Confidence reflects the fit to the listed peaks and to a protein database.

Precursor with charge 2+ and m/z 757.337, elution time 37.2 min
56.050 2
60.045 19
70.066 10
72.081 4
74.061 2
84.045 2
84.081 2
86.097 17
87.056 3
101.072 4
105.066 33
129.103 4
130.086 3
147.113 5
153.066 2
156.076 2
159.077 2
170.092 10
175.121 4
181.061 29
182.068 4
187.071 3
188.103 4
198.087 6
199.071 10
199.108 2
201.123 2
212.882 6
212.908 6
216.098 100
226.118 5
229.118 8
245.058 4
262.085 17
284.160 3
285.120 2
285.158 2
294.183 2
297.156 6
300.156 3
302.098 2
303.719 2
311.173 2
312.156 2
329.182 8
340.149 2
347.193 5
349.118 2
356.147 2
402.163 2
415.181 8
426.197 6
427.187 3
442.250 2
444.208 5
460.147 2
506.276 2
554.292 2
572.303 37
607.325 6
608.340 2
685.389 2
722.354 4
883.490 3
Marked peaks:
m/z 175.12: y1+
m/z 506.28: y4+
m/z 607.33: y5+
m/z 722.35: y6+
m/z 262.09: b2+
m/z 349.12: b3+
m/z 198.09: b2-CH4SO+
m/z 245.06: b2-NH3+
m/z 285.12: b3-CH4SO+
m/z 460.15: b4-H2O+
m/z 87.06: a1+
m/z 60.05: immonium S
m/z 72.08: immonium V
m/z 74.06: immonium T
m/z 84.05: immonium E-H2O
m/z 86.10: immonium L/I
Top hit: NM[+15.9949]SENTVDTSMLR
Conf.: high
Modified residues: oxidation on M2; Chemical formula: C58H100N18O25S2; Calculated mass: 1512.6548 Da; Intensity explained: 21%; Bonds covered: 6 of 12; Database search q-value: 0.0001; Protein match: Periplasmic component/domain (HisJ) (FTRO_0080690, A0A3F3HB77); Position in protein: 269-281; Taxon: Fructobacillus tropaeoli; Observed mass: 1512.659 Da
Probable co-eluting peptide: SQIDADPTLPQAEK, 2+, precursor 756.88. Ions: y1+ 147.11, b2+ 216.10, b3+ 329.18, y3+ 347.19, b4+ 444.21, y5+ 572.30, y6+ 685.39, y8+ 883.49

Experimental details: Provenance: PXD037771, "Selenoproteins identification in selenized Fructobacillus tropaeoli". Species sampled: Fructobacillus tropaeoli. Conditions of this sample: strain: CRL 2034; material: cell-free extract; medium: MRSf; time: 24 h growth; extract: size-exclusion chromatography selenium peak fraction, trypsin digest. Proteins were subjected to digestion with trypsin. Data were collected with HCD fragmentation on Q Exactive HF.